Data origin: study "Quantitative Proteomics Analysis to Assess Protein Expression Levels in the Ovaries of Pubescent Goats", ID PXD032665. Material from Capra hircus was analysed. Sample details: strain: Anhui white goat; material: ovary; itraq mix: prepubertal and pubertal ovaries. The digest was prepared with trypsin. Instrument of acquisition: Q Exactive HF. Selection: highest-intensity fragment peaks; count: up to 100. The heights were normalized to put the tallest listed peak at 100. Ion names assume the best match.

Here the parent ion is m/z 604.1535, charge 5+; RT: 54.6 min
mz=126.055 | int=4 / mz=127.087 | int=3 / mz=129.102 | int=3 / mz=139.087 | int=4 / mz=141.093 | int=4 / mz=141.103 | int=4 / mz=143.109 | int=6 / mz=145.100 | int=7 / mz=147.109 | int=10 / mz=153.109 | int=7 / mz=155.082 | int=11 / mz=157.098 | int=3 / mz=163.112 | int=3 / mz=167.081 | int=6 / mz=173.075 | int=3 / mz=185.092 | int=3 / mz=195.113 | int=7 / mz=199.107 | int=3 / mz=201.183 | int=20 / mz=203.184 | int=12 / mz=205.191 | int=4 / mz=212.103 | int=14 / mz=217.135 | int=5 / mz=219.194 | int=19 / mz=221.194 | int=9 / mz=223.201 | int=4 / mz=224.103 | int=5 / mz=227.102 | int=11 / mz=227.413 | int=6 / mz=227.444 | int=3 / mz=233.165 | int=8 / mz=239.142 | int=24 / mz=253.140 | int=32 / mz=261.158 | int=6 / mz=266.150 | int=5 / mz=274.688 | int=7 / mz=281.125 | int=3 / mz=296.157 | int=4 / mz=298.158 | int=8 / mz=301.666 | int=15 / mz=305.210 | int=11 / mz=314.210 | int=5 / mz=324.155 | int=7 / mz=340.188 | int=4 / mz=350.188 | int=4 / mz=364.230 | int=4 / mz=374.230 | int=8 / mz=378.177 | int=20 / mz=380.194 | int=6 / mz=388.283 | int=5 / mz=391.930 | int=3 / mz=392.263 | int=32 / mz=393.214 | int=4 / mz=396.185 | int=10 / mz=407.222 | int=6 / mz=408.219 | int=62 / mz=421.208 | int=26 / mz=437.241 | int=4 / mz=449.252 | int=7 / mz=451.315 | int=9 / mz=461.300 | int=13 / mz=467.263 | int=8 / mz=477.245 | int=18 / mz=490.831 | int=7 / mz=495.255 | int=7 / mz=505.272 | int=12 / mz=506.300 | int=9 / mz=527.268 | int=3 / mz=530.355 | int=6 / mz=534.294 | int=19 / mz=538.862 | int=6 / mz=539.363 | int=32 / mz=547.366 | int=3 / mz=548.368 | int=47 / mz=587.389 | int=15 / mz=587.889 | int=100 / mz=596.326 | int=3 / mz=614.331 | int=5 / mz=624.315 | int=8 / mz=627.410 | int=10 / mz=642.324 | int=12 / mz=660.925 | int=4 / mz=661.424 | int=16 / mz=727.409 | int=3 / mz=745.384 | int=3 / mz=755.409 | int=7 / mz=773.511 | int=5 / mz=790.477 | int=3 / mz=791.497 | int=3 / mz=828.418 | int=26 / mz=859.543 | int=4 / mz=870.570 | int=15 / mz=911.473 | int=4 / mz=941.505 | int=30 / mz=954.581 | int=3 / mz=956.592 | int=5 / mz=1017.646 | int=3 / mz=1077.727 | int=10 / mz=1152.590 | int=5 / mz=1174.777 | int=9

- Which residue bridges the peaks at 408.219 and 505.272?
  Here the gap is 97.053, a match for proline (P) with its residue mass of 97.053.

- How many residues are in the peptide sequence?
  Residue count: 20.

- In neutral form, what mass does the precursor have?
  Using (m/z − 1.00728) × 5, the mass is 3015.731 Da.

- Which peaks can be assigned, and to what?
  451.315 -> y1 +K(+304.21), 548.368 -> y2 +P, 274.688 -> y2++, 490.831 -> y3++ +K(+304.21), 1077.727 -> y4 +P, 539.363 -> y4++, 1174.777 -> y5 +P, 587.889 -> y5++, 392.263 -> y5+++, 661.424 -> y6++ +F, 791.497 -> y8++ +FI, 408.219 -> b1 +(+304.21)-C, 505.272 -> b2 +P, 828.418 -> b5 +PPE, 941.505 -> b6 +L, 1152.590 -> b9 +PGG, 530.355 -> y2-H2O, 212.103 -> int PGG, 324.155 -> int PPE, 340.188 -> int PEL, 396.185 -> int PGGPS, 421.208 -> int PPPE, 495.255 -> int PGGPSV, 627.410 -> int PPK(+304.21), 305.210 -> intact tag

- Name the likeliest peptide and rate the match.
  (+304.21)-CPPPELPGGPSVFIFPPK(+304.21)PK(+304.21)
Match probability: 0.99

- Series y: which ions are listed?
  y1, y2, y3, y4, y5, y6 and y8.

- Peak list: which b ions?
  b1, b2, b5, b6 and b9.

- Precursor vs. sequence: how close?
  The deviation from the calculated m/z of 604.1550 is -2.5 ppm.